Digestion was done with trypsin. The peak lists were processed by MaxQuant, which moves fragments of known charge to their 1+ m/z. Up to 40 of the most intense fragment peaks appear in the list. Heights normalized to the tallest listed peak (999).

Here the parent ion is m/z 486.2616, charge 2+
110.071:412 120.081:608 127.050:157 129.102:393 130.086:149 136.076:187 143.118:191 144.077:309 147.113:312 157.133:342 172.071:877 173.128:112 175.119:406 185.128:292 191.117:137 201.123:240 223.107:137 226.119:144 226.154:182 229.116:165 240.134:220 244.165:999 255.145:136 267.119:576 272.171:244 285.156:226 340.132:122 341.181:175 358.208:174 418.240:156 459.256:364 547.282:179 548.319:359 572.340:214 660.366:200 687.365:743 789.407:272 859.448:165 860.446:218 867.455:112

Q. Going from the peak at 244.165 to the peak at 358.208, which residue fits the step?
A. The difference is 114.043, which corresponds to asparagine (N), residue mass 114.043.

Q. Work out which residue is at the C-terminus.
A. Lysine (K)

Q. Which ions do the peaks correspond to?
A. 147.113 -> y1 +K; 244.165 -> y2 +P; 358.208 -> y3 +N; 459.256 -> y4 +T; 572.340 -> y5 +I; 687.365 -> y6 +D; 172.071 -> b2 +NG; 285.156 -> b3 +I; 129.102 -> y1-H2O; 130.086 -> y1-NH3; 226.154 -> y2-H2O; 341.181 -> y3-NH3; 144.077 -> a2

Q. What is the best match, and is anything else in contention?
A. NGIDITNPK (confidence 99%)

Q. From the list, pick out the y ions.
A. y1, y2, y3, y4, y5 and y6.

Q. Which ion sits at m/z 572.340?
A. m/z 572.340 is labelled y5, which refers to the last 5 residues (ITNPK), charge 1+.